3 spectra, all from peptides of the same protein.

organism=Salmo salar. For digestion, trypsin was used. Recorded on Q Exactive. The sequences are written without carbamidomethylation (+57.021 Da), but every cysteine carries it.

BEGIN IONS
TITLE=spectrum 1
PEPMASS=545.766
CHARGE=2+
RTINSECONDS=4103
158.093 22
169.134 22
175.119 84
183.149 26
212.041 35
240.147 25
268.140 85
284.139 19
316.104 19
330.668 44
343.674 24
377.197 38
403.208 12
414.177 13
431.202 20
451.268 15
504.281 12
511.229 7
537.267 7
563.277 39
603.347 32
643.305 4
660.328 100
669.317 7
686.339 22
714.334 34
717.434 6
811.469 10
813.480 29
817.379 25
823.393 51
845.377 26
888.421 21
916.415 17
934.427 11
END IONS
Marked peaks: y1-NH3 = 158.09, y1 = 175.12, a2 = 240.15, b2 = 268.14, int. PW = 284.14, y5++ = 330.67, y3 = 377.20, a3 = 403.21, b3-NH3 = 414.18, b3 = 431.20, b4-NH3 = 511.23, y4 = 563.28, y5-NH3 = 643.31, y5 = 660.33, a5 = 686.34, b5 = 714.33, a6 = 817.38, y6 = 823.39, b6 = 845.38, a7 = 888.42, b7 = 916.42
Proposed peptide: (-17.03)-QRYPWMAR, probability 0.99

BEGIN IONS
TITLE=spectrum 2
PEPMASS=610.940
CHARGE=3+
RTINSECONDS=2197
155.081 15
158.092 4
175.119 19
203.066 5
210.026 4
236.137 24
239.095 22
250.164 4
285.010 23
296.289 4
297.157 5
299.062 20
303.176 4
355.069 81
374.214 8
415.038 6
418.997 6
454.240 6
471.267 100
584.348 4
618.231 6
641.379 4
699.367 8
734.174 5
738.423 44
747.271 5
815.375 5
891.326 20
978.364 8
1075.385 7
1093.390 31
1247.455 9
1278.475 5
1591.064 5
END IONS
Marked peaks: int. PG = 155.08, y1-NH3 = 158.09, y1 = 175.12, b2 = 203.07, y5++ = 236.14, int. PAGA = 297.16, y3 = 303.18, y4 = 374.21, y5-NH3 = 454.24, y5 = 471.27, y6 = 584.35, y7 = 641.38, y8 = 738.42, b9 = 978.36, b10-H2O = 1075.39, b10 = 1093.39, b12 = 1247.46
Proposed peptide: DSGSEDRCADPGIPAGAR, probability 0.99

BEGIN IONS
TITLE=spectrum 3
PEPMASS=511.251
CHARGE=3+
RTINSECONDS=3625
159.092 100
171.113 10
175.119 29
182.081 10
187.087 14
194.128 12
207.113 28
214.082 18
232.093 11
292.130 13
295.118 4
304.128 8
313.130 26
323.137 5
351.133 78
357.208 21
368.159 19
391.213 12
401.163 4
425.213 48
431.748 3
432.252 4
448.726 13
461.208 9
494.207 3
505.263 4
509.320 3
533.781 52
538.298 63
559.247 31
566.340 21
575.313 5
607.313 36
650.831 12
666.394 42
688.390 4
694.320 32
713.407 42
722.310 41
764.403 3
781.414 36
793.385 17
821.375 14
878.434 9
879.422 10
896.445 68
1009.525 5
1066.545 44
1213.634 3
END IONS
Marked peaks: int. GI = 171.11, y1 = 175.12, b3-H2O = 214.08, b3 = 232.09, int. SFG = 292.13, y6++ = 391.21, int. GIDD = 401.16, y3 = 425.21, y7++ = 448.73, y8++ = 505.26, y9++ = 533.78, y4 = 538.30, y10++ = 607.31, y11++ = 650.83, y5 = 666.39, y6 = 781.41, y7-H2O = 878.43, y7-NH3 = 879.42, y7 = 896.45, y8 = 1009.53, y9 = 1066.55, y10 = 1213.63
Proposed peptide: SGSSFGIDDKLSYR, probability 0.98

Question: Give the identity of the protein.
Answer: C3/C5 convertase (LOC106563698, A0A1S3L2E5).

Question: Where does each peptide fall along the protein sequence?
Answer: DSGSEDRCADPGIPAGAR (153-170), SGSSFGIDDKLSYR (172-185), QRYPWMAR (486-493).

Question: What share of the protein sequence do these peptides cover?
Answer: 5% of the protein: 40 of 773 residues.